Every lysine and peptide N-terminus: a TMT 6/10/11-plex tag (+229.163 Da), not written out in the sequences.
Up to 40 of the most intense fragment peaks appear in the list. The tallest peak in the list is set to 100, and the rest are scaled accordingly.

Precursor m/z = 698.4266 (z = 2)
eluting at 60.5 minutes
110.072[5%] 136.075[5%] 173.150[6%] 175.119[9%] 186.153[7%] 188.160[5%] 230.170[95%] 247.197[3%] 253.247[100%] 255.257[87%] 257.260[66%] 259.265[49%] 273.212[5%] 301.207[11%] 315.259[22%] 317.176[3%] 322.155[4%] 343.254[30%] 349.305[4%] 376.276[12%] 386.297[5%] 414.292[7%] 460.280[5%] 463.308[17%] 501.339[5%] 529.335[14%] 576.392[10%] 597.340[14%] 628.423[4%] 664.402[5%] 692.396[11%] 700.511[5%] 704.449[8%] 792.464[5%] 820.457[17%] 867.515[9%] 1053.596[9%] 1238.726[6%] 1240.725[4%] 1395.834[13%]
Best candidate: LWYQISK (99%)
Chemical formula: C62[13C]8H108N12[15N]2O15 | Intensity explained: 41% | Backbone bonds with an ion: 6 of 6 | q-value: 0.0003 | Protein: Beta-D-xylosidase 7 (KIW84_022300, A0A9D5B6G5) | Taxon: Pisum sativum | Observed mass: 1394.839 Da
Marked peaks:
110.072[5%](?) 136.075[5%](imm. Y) 173.150[6%](?) 175.119[9%](?) 186.153[7%](?) 188.160[5%](?) 230.170[95%](tag ion) 247.197[3%](?) 253.247[100%](?) 255.257[87%](?) 257.260[66%](?) 259.265[49%](?) 273.212[5%](?) 301.207[11%](?) 315.259[22%](a1) 317.176[3%](?) 322.155[4%](?) 343.254[30%](b1) 349.305[4%](?) 376.276[12%](y1) 386.297[5%](?) 414.292[7%](?) 460.280[5%](?) 463.308[17%](y2) 501.339[5%](a2) 529.335[14%](b2) 576.392[10%](y3) 597.340[14%](?) 628.423[4%](?) 664.402[5%](a3) 692.396[11%](b3) 700.511[5%](?) 704.449[8%](y4) 792.464[5%](a4) 820.457[17%](b4) 867.515[9%](y5) 1053.596[9%](y6) 1238.726[6%](?) 1240.725[4%](?) 1395.834[13%](parent)

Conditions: The analysed material came from Lathyrus oleraceus subsp. oleraceus. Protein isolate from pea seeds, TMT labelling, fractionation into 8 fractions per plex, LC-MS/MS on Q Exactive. Conditions of this sample: material: seed protein isolate. Peptides were generated by digestion with trypsin. MS instrument: Q Exactive.